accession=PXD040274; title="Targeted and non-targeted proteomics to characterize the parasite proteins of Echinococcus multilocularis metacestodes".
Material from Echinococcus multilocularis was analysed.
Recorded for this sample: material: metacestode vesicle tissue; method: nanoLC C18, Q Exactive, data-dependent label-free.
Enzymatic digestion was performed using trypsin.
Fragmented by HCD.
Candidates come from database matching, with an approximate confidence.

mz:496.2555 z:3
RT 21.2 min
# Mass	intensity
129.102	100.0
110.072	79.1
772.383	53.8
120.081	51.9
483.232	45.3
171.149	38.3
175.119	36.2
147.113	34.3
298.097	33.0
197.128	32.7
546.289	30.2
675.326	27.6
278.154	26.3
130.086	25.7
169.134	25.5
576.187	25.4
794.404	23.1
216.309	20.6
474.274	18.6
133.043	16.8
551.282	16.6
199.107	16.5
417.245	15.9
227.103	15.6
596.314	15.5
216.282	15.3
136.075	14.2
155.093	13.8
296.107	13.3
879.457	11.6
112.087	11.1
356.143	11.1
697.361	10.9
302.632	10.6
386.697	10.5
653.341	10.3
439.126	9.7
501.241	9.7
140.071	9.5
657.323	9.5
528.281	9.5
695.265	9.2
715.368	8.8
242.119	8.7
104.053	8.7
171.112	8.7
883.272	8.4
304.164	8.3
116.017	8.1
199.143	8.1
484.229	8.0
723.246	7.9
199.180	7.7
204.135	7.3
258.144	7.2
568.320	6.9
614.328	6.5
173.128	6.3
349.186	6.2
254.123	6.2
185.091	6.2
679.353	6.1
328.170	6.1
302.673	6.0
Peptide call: ETNRLTPEEIER (99%)
Elemental formula: C61H103N19O24 | Precursor mass error: +1.6 ppm | Share of listed intensity explained: 31% | Cleavages seen: 9 of 11 | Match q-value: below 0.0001 | Order taken from the database: T2-R4
Marked peaks: {"y1": 175.119, "y2": 304.164, "y3": 417.245, "y4": 546.289, "y5": 675.326, "y6": 772.383, "y6++": 386.697, "y11++": 679.353, "b4": 501.241, "b5": 614.328, "b6": 715.368, "y4-H2O": 528.281, "y5-H2O": 657.323, "b4-H2O": 483.232, "b4-H2O++": 242.119, "b5-H2O": 596.314, "b6-H2O": 697.361, "b6-H2O++": 349.186, "b7-H2O": 794.404, "int. PEE": 356.143, "immonium R-NH3": 112.087}